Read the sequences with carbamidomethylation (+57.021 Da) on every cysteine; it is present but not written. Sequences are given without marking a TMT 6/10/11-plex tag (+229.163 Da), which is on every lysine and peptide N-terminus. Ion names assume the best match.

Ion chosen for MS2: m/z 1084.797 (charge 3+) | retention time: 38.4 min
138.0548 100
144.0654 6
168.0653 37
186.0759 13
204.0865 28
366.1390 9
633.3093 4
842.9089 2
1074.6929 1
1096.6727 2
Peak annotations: -
Putative peptide: no reliable match
Measured neutral mass: 3251.369 Da

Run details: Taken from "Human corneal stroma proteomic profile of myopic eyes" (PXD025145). The sample was taken from Homo sapiens. Sample conditions: run type: fraction series; material: corneal stroma tissue (surgical lenticule); clinical group: myopia; tmt channels: low myopia (3 pools) and high myopia (3 pools); fraction: fraction 8. Digestion: trypsin. Tandem mass spectra were obtained on Q Exactive by means of HCD fragmentation.